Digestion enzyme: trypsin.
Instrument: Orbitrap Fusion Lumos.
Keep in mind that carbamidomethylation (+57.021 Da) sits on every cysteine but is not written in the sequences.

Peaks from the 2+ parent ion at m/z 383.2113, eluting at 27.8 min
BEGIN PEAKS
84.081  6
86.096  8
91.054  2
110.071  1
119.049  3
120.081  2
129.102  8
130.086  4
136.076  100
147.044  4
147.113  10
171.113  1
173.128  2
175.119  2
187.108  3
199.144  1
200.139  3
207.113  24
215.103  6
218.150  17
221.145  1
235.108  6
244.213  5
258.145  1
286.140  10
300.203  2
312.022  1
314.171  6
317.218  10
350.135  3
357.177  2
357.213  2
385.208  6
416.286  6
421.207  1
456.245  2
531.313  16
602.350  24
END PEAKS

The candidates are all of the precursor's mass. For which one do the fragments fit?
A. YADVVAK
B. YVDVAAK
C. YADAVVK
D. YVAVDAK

A: YADVVAK.

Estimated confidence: firm
Fragment ions: Imm-K-NH3 = 84.081 | y1-H2O = 129.102 | y1-NH3 = 130.086 | Imm-Y = 136.076 | y1 = 147.113 | internal VA = 171.113 | internal DV-CO = 187.108 | internal VV = 199.144 | y2-H2O = 200.139 | a2 = 207.113 | internal DV = 215.103 | y2 = 218.150 | b2 = 235.108 | internal ADV = 286.140 | internal DVV = 314.171 | y3 = 317.218 | b3 = 350.135 | internal ADVV = 385.208 | y4 = 416.286 | y5 = 531.313 | y6 = 602.350